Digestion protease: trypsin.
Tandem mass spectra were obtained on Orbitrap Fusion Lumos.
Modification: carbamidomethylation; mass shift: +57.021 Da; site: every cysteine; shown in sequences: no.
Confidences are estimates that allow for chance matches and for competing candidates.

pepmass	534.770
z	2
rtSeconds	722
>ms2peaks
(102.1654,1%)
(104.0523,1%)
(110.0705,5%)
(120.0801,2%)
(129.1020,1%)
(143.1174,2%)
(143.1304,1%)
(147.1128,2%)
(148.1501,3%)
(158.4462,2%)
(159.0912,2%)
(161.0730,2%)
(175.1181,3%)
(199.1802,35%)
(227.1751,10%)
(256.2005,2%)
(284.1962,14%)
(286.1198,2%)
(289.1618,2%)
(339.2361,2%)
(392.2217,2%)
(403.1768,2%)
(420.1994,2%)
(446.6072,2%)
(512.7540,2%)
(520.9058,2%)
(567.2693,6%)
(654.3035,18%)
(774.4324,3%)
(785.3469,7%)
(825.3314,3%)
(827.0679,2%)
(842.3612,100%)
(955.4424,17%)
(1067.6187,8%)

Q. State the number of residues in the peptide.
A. 9 residues long.

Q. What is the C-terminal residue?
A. That is arginine (R).

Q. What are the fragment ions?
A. 175.1181: y1 | 289.1618: y2 | 420.1994: y3 | 567.2693: y4 | 654.3035: y5 | 785.3469: y6 | 842.3612: y7 | 955.4424: y8 | 227.1751: b2 | 284.1962: b3 | 403.1768: y3-NH3 | 825.3314: y7-NH3 | 199.1802: a2 | 256.2005: a3 | 104.0523: imm. M | 120.0801: imm. F

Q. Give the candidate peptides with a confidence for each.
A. LLGMSFMNR (confidence 99%)

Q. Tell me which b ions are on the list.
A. b2 and b3.